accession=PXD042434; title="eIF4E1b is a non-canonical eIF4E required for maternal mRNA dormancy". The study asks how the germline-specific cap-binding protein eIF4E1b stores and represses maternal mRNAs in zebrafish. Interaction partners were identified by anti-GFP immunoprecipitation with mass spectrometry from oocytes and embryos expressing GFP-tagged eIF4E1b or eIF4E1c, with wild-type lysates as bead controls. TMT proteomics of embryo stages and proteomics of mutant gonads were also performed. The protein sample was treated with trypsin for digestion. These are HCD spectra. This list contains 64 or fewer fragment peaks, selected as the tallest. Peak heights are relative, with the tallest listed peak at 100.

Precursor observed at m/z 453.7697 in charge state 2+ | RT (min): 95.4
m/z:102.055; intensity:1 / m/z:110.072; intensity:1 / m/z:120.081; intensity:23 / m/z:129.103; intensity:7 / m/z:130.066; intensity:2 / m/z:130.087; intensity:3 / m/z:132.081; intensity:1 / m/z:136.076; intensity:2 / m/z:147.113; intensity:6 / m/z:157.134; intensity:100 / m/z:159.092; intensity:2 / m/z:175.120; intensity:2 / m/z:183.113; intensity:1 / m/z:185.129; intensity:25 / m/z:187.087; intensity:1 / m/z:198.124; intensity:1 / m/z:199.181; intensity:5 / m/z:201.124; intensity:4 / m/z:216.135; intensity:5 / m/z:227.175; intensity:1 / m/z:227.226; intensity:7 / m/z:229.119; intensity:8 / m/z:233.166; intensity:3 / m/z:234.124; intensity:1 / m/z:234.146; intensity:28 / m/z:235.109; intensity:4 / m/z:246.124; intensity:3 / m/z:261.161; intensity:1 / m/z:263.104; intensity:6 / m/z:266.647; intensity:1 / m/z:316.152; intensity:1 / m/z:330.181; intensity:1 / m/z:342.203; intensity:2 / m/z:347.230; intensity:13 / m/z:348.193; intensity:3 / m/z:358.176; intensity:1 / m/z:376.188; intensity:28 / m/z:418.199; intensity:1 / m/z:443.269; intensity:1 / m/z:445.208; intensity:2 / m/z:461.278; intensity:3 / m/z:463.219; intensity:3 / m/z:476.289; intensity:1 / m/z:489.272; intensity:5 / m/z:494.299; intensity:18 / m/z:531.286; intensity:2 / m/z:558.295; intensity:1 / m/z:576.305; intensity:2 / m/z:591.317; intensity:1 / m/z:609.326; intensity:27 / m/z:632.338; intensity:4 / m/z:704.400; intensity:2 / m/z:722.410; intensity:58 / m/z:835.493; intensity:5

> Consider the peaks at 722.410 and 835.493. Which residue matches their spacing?
That is a gap of 113.083, so it matches leucine or isoleucine (L/I) (residue mass 113.084).

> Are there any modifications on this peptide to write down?
No, none.

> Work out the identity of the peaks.
120.081 immonium F | 129.103 y1-H2O | 130.087 y1-NH3 | 147.113 y1 | 157.134 a2 | 183.113 int LS-H2O | 185.129 b2 | 199.181 int LL-CO | 201.124 int LS | 216.135 y2-H2O | 227.175 int LL | 229.119 int LD | 233.166 int FL-CO | 234.146 y2 | 235.109 int DF-CO | 261.161 int FL | 263.104 int DF | 330.181 int FLS-H2O | 342.203 int LLD | 347.230 y3 | 348.193 int FLS | 376.188 int LDF | 463.219 int DFLS | 476.289 y4-H2O | 489.272 int LLDF | 494.299 y4 | 591.317 y5-H2O | 609.326 y5 | 704.400 y6-H2O | 722.410 y6 | 835.493 y7

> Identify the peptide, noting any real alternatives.
ALLDFLSK
ID confidence: 99%

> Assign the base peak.
mz=157.134; ion=a2; description=the first 2 residues (AL), charge 1+, minus CO